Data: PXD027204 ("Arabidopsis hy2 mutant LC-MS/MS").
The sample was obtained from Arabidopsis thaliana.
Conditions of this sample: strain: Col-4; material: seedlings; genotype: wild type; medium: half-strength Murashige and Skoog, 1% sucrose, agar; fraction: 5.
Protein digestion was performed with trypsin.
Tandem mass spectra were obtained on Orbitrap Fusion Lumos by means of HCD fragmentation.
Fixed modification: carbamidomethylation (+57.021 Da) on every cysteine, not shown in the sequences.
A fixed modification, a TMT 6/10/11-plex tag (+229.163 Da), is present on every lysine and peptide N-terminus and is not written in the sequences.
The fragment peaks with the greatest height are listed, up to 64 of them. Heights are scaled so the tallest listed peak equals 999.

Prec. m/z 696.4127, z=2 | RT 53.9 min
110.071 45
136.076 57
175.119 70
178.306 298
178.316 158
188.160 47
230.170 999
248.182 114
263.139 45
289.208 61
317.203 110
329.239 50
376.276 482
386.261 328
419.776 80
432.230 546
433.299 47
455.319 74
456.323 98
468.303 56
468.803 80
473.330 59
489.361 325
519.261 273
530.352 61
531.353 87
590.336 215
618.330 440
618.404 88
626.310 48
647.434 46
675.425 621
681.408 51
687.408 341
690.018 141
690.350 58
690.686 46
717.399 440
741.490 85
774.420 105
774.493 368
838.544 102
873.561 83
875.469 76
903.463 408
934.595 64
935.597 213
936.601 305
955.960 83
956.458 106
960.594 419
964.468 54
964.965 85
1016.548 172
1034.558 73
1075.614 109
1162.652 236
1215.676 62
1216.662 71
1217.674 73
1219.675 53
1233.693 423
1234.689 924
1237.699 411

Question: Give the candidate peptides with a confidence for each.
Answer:
1. SDSVVGELK (prob. 99%)

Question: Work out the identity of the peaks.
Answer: tag ion 230.170 | a1 289.208 | b1 317.203 | y1 376.276 | b2 432.230 | y2 489.361 | b3 519.261 | a4 590.336 | b4 618.330 | y3 618.404 | y4 675.425 | parent-H2O++ 687.408 | b5 717.399 | b6 774.420 | y5 774.493 | y6 873.561 | a7 875.469 | b7 903.463 | y7 960.594 | b8 1016.548 | y8 1075.614

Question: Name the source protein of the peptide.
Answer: 187-kDa microtubule-associated protein AIR9 (AIR9, F4IIU4), residues 1354 to 1362 (not unique: other genes encoding it, 1).

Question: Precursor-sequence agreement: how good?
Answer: Calculated m/z: 696.4109; error: +2.5 ppm.